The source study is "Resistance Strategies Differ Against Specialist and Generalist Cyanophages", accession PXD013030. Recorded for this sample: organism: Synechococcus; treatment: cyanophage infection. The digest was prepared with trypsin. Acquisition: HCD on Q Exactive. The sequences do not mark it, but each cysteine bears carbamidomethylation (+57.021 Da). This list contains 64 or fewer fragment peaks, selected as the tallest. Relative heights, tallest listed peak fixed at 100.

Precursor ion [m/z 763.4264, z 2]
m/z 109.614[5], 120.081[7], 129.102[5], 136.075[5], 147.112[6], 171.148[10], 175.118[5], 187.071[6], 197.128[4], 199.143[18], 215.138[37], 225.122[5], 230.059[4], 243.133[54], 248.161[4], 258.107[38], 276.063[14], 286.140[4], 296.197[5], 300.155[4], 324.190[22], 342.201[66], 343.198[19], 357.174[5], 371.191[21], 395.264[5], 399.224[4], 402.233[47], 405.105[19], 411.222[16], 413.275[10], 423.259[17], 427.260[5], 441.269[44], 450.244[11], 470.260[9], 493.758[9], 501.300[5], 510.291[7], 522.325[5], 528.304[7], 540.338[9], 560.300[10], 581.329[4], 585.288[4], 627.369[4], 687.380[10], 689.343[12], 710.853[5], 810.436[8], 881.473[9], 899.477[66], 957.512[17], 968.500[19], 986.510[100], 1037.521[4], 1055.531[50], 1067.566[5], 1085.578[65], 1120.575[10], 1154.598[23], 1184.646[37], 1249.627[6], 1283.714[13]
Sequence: ELVVVSPIEGTPASK
Confidence in the match: secure
Formula: C68H116N16O23
Precursor mass error: -1.1 ppm
Matched intensity: 67%
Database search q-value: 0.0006
Precursor neutral mass: 1524.838 Da
Stretches of unproven order: E1-L2, P7-I8, G10-T11, P12-S14
Ion assignments: y(1)-H2O+ at 129.102 | y(1)+ at 147.112 | internal VV-CO at 171.148 | internal EG at 187.071 | internal VV at 199.143 | a(2)+ at 215.138 | b(2)-H2O+ at 225.122 | b(2)+ at 243.133 | internal IEG at 300.155 | b(3)-H2O+ at 324.190 | b(3)+ at 342.201 | internal TPAS at 357.174 | y(4)+ at 402.233 | a(4)+ at 413.275 | b(4)-H2O+ at 423.259 | b(4)+ at 441.269 | y(9)++ at 450.244 | y(10)++ at 493.758 | b(5)-H2O+ at 522.325 | b(5)+ at 540.338 | y(6)+ at 560.300 | b(6)+ at 627.369 | y(7)+ at 689.343 | y(9)-H2O+ at 881.473 | y(9)+ at 899.477 | y(10)-H2O+ at 968.500 | y(10)+ at 986.510 | y(11)-H2O+ at 1067.566 | y(11)+ at 1085.578 | y(12)+ at 1184.646 | y(13)+ at 1283.714